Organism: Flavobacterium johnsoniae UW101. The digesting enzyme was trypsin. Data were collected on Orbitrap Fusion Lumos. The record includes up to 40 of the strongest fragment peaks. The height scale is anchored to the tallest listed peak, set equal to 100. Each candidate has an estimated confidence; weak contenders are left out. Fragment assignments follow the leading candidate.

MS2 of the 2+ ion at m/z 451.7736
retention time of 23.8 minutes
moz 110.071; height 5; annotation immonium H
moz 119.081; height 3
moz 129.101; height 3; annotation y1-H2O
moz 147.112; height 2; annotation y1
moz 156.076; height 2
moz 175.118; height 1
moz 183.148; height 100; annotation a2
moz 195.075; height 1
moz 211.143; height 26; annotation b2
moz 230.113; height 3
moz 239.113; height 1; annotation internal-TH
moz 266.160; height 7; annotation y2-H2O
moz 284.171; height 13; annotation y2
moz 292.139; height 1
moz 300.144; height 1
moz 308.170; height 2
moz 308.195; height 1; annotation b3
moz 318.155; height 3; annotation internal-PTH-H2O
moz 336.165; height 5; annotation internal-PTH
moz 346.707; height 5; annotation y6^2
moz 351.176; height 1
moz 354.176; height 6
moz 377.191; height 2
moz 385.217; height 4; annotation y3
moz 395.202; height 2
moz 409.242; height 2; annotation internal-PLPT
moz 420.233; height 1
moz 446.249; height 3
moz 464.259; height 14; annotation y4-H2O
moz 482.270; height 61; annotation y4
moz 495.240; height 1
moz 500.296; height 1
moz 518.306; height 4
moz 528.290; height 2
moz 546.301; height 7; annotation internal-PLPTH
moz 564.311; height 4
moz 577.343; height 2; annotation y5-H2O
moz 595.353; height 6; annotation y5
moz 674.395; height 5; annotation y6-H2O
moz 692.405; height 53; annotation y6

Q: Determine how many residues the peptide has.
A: Length: 8 residues.

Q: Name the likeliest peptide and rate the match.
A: PIPLPTHK
Estimated confidence: 99%

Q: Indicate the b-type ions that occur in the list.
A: b2 and b3.